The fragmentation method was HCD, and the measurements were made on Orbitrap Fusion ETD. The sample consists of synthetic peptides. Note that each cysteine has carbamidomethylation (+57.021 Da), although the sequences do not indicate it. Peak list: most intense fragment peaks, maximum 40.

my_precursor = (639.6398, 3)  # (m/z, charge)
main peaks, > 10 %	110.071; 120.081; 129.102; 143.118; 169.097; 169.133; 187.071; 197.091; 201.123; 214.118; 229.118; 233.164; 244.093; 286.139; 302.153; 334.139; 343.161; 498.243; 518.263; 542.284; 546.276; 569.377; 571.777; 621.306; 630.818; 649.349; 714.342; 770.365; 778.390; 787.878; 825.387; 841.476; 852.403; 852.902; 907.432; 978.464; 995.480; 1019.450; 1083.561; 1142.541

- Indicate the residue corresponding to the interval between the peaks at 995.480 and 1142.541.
  With a residue mass of 147.068, phenylalanine (F) matches the gap of 147.061.

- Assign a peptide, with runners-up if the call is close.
  1) VNEFGEVFPQSHHFSR, probability 99%

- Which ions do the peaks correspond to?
  546.276	y4
770.365	y6
995.480	y8
498.243	y8^2+
1142.541	y9
571.777	y9^2+
621.306	y10^2+
714.342	y12^2+
787.878	y13^2+
852.403	y14^2+
214.118	b2
343.161	b3
197.091	b2-NH3
187.071	GE internal
201.123	EV-CO internal
229.118	EV internal
244.093	NE internal
286.139	GEV internal
334.139	EFG internal
110.071	imm. H
120.081	imm. F
852.902	y14^2+ iso1

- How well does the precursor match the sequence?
  The mass error is +0.5 ppm, as the calculated m/z is 639.6395.

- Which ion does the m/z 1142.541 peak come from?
  The annotation at m/z 1142.541 is y9, which stands for the last 9 residues (FPQSHHFSR), charge 1+.